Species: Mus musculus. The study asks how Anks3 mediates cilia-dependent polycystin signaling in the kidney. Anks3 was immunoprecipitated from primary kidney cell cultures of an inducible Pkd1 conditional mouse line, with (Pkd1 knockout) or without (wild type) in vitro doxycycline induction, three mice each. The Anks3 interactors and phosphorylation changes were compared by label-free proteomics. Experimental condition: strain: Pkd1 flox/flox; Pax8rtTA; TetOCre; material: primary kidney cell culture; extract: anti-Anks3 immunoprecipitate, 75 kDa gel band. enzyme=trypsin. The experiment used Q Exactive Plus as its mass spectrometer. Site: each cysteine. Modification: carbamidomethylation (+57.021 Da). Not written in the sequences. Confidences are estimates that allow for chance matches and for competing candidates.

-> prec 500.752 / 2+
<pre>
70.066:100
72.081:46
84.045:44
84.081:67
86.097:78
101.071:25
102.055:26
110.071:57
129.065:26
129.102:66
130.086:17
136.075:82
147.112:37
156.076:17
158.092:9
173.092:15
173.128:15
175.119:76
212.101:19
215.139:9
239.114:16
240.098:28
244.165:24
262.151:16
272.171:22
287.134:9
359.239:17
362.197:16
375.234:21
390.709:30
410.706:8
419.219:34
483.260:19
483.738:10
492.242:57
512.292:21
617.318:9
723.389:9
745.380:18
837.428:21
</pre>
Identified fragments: 175.119 y1 +R, 262.151 y2 +S, 375.234 y3 +I, 512.292 y4 +H, 723.389 y6 +PN, 362.197 y6^2+, 390.709 y7^2+ +G, 837.428 y8 +G, 419.219 y8^2+, 158.092 y1-NH3, 410.706 y8-NH3^2+, 492.242 parent-NH3^2+, 212.101 internal-PN, 70.066 immonium P, 86.097 immonium L/I, 110.071 immonium H, 136.075 immonium Y
First choice: YGGPNHISR [confident]
PTMs: none; Molecular formula: C43H65N15O13; Intensity explained: 53%; Cleavages seen: 7 of 8; From protein: Filamin-B (Flnb, Q80X90); Position in protein: 2456-2464; Taxon: Mus musculus; Observed mass: 999.489 Da; Stretches of unproven order: P4-N5